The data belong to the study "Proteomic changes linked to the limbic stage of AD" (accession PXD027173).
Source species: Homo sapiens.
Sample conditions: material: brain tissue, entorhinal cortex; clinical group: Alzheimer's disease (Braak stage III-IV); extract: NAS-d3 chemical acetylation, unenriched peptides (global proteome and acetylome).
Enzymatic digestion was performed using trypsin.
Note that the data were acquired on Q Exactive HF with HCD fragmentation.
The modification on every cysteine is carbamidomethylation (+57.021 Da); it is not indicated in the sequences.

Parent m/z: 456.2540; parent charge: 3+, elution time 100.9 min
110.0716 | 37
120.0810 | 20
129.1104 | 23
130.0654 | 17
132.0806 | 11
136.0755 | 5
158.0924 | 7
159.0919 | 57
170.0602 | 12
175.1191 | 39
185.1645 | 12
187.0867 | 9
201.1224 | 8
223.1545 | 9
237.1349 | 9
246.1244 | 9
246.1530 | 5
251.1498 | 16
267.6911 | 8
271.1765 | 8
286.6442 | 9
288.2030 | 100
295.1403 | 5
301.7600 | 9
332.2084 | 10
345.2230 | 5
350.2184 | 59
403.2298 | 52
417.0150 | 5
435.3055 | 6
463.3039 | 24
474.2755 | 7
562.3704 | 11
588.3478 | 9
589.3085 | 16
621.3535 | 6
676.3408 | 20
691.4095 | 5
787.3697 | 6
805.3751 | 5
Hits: {"LVHLVESWDLR": 0.98}
Formula: C63H99N17O17 | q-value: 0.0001 | Protein match: Maestro heat-like repeat-containing protein family member 1 (MROH1, Q8NDA8) | Observed mass: 1365.740 Da
Matched peaks:
  175.1191 y(1)+
  288.2030 y(2)+
  403.2298 y(3)+
  589.3085 y(4)+
  676.3408 y(5)+
  350.2184 b(3)+
  463.3039 b(4)+
  562.3704 b(5)+
  691.4095 b(6)+
  158.0924 y(1)-NH3+
  271.1765 y(2)-NH3+
  286.6442 y(4)-NH3++
  787.3697 y(6)-H2O+
  332.2084 b(3)-H2O+
  185.1645 a(2)+
  435.3055 a(4)+
  223.1545 int HL-CO
  237.1349 int VH
  251.1498 int HL
  110.0716 imm(H)
  159.0919 imm(W)